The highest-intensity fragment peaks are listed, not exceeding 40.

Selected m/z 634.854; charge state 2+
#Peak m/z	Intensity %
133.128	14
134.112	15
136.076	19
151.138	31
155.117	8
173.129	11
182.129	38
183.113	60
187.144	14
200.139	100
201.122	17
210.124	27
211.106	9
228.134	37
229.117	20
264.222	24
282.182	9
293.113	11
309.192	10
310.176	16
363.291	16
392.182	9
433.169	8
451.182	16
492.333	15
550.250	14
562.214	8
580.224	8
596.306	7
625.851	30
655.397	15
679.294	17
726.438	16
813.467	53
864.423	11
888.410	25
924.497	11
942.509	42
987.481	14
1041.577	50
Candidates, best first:
1. QVVESAYEVIK[Label:2H(4)] [0.99]
PTMs: a SILAC label on K11
Molecular formula: C57H89[2H]4N13O19
Calculated mass: 1267.6962 Da
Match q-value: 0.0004
From protein: L-lactate dehydrogenase A chain (LDHA, P00338)
Neutral mass: 1267.693 Da
Stretches of unproven order: Q1-V2
Assigned peaks: 133.13 [y1-H2O+], 134.11 [y1-NH3+], 136.08 [imm Y], 151.14 [y1+], 200.14 [a2+], 201.12 [internal VE-CO], 210.12 [b2-H2O+], 211.11 [b2-NH3+], 228.13 [b2+], 229.12 [internal VE], 264.22 [y2+], 293.11 [internal YE], 309.19 [b3-H2O+], 310.18 [b3-NH3+], 363.29 [y3+], 392.18 [internal YEV], 451.18 [internal ESAY], 492.33 [y4+], 596.31 [b6-H2O+], 625.85 [parent-H2O++], 655.40 [y5+], 726.44 [y6+], 813.47 [y7+], 888.41 [b8-H2O+], 924.50 [y8-H2O+], 942.51 [y8+], 987.48 [b9-H2O+], 1041.58 [y9+]

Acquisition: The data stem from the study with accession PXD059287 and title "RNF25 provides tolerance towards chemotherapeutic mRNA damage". Sample origin: Homo sapiens. The protease used was trypsin. Acquisition details: instrument Q Exactive Plus, fragmentation HCD.